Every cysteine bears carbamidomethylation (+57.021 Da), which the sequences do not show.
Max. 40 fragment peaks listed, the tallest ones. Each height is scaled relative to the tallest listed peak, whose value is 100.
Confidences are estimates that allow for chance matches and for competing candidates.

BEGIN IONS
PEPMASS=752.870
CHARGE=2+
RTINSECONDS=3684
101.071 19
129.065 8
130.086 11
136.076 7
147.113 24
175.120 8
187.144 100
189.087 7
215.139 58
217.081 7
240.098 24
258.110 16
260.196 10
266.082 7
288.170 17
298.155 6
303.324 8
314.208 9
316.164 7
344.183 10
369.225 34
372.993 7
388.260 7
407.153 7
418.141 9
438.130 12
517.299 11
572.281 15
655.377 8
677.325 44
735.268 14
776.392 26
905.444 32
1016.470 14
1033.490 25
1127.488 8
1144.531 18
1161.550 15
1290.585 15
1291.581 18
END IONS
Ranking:
1. TLEQQEVCEQLK [confident, 99%]
Modifications: only the fixed ones
Elemental formula: C62H105N17O24S
Calculated monoisotopic mass: 1503.7239 Da
Bond coverage: 10 of 11
Neutral mass: 1503.725 Da
Marked peaks: 101.07 -> imm Q | 130.09 -> y1-NH3 | 147.11 -> y1 | 187.14 -> a2 | 215.14 -> b2 | 240.10 -> int EQ-H2O | 258.11 -> int EQ | 260.20 -> y2 | 344.18 -> b3 | 388.26 -> y3 | 418.14 -> int CEQ | 517.30 -> y4 | 572.28 -> y9-H2O++ | 677.33 -> y5 | 776.39 -> y6 | 905.44 -> y7 | 1016.47 -> y8-NH3 | 1033.49 -> y8 | 1144.53 -> y9-NH3 | 1161.55 -> y9 | 1290.59 -> y10 | 1291.58 -> y10 isotope

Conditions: Enzyme used for proteolysis: trypsin. Precursors were fragmented using HCD.